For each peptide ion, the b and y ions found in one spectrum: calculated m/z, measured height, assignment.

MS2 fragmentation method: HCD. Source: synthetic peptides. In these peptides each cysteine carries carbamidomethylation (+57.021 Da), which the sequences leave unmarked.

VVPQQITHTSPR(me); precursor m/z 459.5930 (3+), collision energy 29
953.516|0.19 "y8"
825.458|0.14 "y7"
712.374|0.23 "y6"
639.352|0.01 "y11^2"
611.326|0.13 "y5"
589.817|1.00 "y10^2"
541.291|0.17 "y9^2"
477.262|0.11 "y8^2"
474.267|0.21 "y4"
373.219|0.07 "y3"
356.690|0.02 "y6^2"
306.167|0.04 "y5^2"
286.187|0.06 "y2"
199.144|0.18 "b2"
189.135|0.10 "y1"

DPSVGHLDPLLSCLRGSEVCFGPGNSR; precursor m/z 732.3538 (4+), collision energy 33
1170.559|0.01 "b21^2"
1144.600|0.03 "b11"
1111.028|0.03 "y20^2"
1097.025|0.07 "b20^2"
1053.515|0.14 "y19^2"
1031.516|0.19 "b10"
1017.010|0.16 "b19^2"
1004.988|0.04 "y18^2"
967.475|0.27 "b18^2"
948.446|0.19 "y17^2"
918.432|0.09 "b9"
902.954|0.03 "b17^2"
894.389|0.20 "y8"
891.904|0.33 "y16^2"
859.438|0.02 "b16^2"
848.388|0.08 "y15^2"
830.927|0.02 "b15^2"
821.379|0.32 "b8"
768.373|0.07 "y14^2"
734.358|0.63 "y7"
711.831|0.02 "y13^2"
706.352|0.34 "b7"
645.319|0.02 "b18^3"
616.320|0.02 "b12^2"
593.268|0.11 "b6"
587.290|1.00 "y6"
572.803|0.03 "b11^2"
530.268|0.91 "y5"
516.261|0.04 "b10^2"
459.719|0.12 "b9^2"
456.209|0.04 "b5"
447.698|0.02 "y8^2"
433.215|0.33 "y4"
411.193|0.07 "b8^2"
399.187|0.02 "b4"
376.194|0.06 "y3"
367.683|0.02 "y7^2"
353.680|0.05 "b7^2"
300.119|0.06 "b3"
294.148|0.12 "y6^2"
265.638|0.38 "y5^2"
262.151|0.09 "y2"
213.087|0.08 "b2"
175.119|0.15 "y1"

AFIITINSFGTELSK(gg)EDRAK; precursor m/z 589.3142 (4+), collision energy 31
1347.686|0.06 "y11"
1290.665|0.02 "y10"
1189.617|0.04 "y9"
1060.575|0.09 "y8"
1012.026|0.03 "y17^2"
955.484|0.23 "y16^2"
947.490|0.29 "y7"
904.961|0.16 "y15^2"
860.458|0.10 "y6"
848.418|0.48 "y14^2"
791.397|0.36 "y13^2"
747.881|0.30 "y12^2"
674.347|1.00 "y11^2"
645.836|0.17 "y10^2"
637.325|0.02 "y16^3"
618.321|0.07 "y5"
595.312|0.09 "y9^2"
546.329|0.08 "b5"
530.791|0.08 "y8^2"
498.923|0.02 "y12^3"
489.278|0.07 "y4"
474.249|0.05 "y7^2"
445.281|0.07 "b4"
374.251|0.10 "y3"
332.197|0.20 "b3"
219.113|0.33 "b2"
218.150|0.02 "y2"
147.113|0.03 "y1"

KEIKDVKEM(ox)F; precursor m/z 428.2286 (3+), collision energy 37
912.450|0.05 "y7"
784.355|0.11 "y6"
713.419|0.16 "b6"
669.328|0.16 "y5"
614.351|0.11 "b5"
570.259|0.42 "y4"
499.324|0.11 "b4"
485.782|0.05 "b8^2"
456.728|0.05 "y7^2"
442.164|0.05 "y3"
421.261|0.05 "b7^2"
371.229|0.47 "b3"
357.213|0.37 "b6^2"
313.122|0.21 "y2"
307.679|0.05 "b5^2"
258.145|0.32 "b2"
166.086|1.00 "y1"

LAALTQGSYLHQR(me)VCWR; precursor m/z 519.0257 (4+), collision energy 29
909.465|0.06 "y14^2"
852.923|0.63 "y13^2"
802.399|0.53 "y12^2"
742.409|0.13 "b8"
738.370|1.00 "y11^2"
709.859|0.17 "y10^2"
666.343|0.15 "y9^2"
654.004|0.04 "y16^3"
642.341|0.05 "b12^2"
630.325|0.10 "y15^3"
606.646|0.10 "y14^3"
584.811|0.09 "y8^2"
568.951|0.23 "y13^3"
535.269|0.06 "y12^3"
528.269|0.10 "y7^2"
492.582|0.06 "y11^3"
459.740|0.05 "y6^2"
390.210|0.03 "y8^3"
256.166|0.18 "b3"
185.128|0.45 "b2"
175.119|0.02 "y1"

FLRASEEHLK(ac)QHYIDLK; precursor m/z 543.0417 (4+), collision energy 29
955.481|0.02 "b15^2"
841.431|0.02 "y13^2"
833.415|0.08 "b7"
759.894|0.14 "b12^2"
704.373|0.10 "b6"
691.365|0.09 "b11^2"
675.018|0.03 "b16^3"
668.872|0.02 "y10^2"
651.371|0.05 "y5"
637.323|1.00 "b15^3"
627.336|0.05 "b10^2"
600.343|0.05 "y9^2"
598.981|0.04 "b14^3"
561.286|0.10 "b13^3"
543.801|0.20 "y8^2"
542.283|0.03 "b9^2"
506.932|0.10 "b12^3"
489.265|0.02 "y11^3"
488.308|0.04 "y4"
485.741|0.10 "b8^2"
446.251|0.03 "y10^3"
375.224|0.02 "y3"
260.197|0.47 "y2"
147.113|0.13 "y1"

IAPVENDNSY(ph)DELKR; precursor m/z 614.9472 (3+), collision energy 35
1462.585|0.05 "y11"
1333.542|0.23 "y10"
1219.499|0.28 "y9"
1104.472|0.42 "y8"
990.429|0.68 "y7"
903.397|0.60 "y6"
829.857|0.31 "y13^2"
781.330|0.52 "y12^2"
731.796|0.44 "y11^2"
667.275|0.44 "y10^2"
660.367|0.73 "y5"
610.253|0.33 "y9^2"
552.740|0.25 "y8^2"
545.341|0.62 "y4"
495.718|0.40 "y7^2"
452.202|0.11 "y6^2"
416.298|0.41 "y3"
330.687|0.07 "y5^2"
303.214|0.39 "y2"
208.653|0.04 "y3^2"
185.128|0.51 "b2"
175.119|1.00 "y1"

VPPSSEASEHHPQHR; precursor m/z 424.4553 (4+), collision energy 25
749.843|0.03 "y13^2"
701.316|0.19 "y12^2"
692.318|0.02 "b13^2"
674.348|0.03 "y5"
657.800|0.14 "y11^2"
614.284|0.02 "y10^2"
597.288|0.03 "b6"
549.763|0.12 "y9^2"
537.289|0.16 "y4"
532.582|0.44 "y14^3"
514.244|0.16 "y8^2"
500.231|1.00 "y13^3"
470.728|0.03 "y7^2"
467.880|0.02 "y12^3"
440.236|0.01 "y3"
406.207|0.08 "y6^2"
366.844|0.05 "y9^3"
343.165|0.03 "y8^3"
337.678|0.04 "y5^2"
312.178|0.01 "y2"
269.148|0.12 "y4^2"
197.128|0.11 "b2"
175.119|0.03 "y1"

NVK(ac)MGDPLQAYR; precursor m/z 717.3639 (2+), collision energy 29
1220.609|0.50 "y10"
1050.504|0.80 "y9"
919.463|0.76 "y8"
862.442|0.11 "y7"
747.415|1.00 "y6"
660.342|0.02 "y11^2"
610.808|0.22 "y10^2"
537.278|0.05 "y4"
515.265|0.05 "b4"
409.219|0.10 "y3"
384.224|0.61 "b3"
338.182|0.07 "y2"
214.119|0.14 "b2"
175.119|0.06 "y1"